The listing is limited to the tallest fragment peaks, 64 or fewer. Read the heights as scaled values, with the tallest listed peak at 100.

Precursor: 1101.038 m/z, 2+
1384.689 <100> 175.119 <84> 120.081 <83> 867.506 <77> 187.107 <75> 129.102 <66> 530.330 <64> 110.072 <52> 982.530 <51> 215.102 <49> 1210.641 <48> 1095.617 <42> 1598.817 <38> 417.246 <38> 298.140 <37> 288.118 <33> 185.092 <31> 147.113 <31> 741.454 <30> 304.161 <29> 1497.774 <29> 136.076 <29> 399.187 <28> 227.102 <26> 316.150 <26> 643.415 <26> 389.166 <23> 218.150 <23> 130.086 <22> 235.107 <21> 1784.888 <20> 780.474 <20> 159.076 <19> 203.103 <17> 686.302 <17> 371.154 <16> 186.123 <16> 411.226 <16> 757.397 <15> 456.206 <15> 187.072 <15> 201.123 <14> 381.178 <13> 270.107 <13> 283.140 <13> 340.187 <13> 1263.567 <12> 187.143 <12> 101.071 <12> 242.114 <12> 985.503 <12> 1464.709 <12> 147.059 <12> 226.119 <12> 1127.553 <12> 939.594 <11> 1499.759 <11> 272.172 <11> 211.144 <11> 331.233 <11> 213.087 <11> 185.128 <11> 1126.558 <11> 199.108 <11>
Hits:
  DVTTGETLC(pam)DIDSHILLER, probability 90%
Mods: propionamide on C9; Formula: C92H153N25O35S; Monoisotopic mass: 2200.0682 Da; Intensity explained: 64%; Cleavages seen: 16 of 18; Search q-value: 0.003; Protein: Elongation factor G 1 (fusA1, Q7WRC7); Location: 388-406; Taxon: Bordetella bronchiseptica; Precursor neutral mass: 2200.061 Da; Order not shown by the fragments: D1-V2, G5-E6
Assigned peaks:
1384.689 <100>[y11] 175.119 <84>[y1] 120.081 <83>[?] 867.506 <77>[y7] 187.107 <75>[a2] 129.102 <66>[?] 530.330 <64>[y4] 110.072 <52>[immonium H] 982.530 <51>[y8] 215.102 <49>[b2] 1210.641 <48>[y10] 1095.617 <42>[y9] 1598.817 <38>[y13] 417.246 <38>[y3] 298.140 <37>[b3-H2O] 288.118 <33>[int TGE] 185.092 <31>[int TT-H2O] 147.113 <31>[?] 741.454 <30>[?] 304.161 <29>[y2] 1497.774 <29>[y12] 136.076 <29>[?] 399.187 <28>[b4-H2O] 227.102 <26>[?] 316.150 <26>[b3] 643.415 <26>[y5] 389.166 <23>[int TTGE] 218.150 <23>[?] 130.086 <22>[?] 235.107 <21>[?] 1784.888 <20>[y15] 780.474 <20>[y6] 159.076 <19>[int TG] 203.103 <17>[int TT] 686.302 <17>[b7-H2O] 371.154 <16>[?] 186.123 <16>[?] 411.226 <16>[?] 757.397 <15>[?] 456.206 <15>[b5-H2O] 187.072 <15>[int GE] 201.123 <14>[int VT] 381.178 <13>[?] 270.107 <13>[int TGE-H2O] 283.140 <13>[?] 340.187 <13>[?] 1263.567 <12>[?] 187.143 <12>[?] 101.071 <12>[?] 242.114 <12>[?] 985.503 <12>[?] 1464.709 <12>[?] 147.059 <12>[?] 226.119 <12>[?] 1127.553 <12>[?] 939.594 <11>[?] 1499.759 <11>[?] 272.172 <11>[?] 211.144 <11>[?] 331.233 <11>[?] 213.087 <11>[?] 185.128 <11>[?] 1126.558 <11>[?] 199.108 <11>[?]

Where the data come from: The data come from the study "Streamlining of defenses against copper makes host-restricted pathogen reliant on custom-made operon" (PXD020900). Derived from Bordetella bronchiseptica. Recorded for this sample: material: cells; medium: Stainer-Scholte medium. The peptides result from digestion with trypsin. Measurements were performed with Q Exactive as the instrument.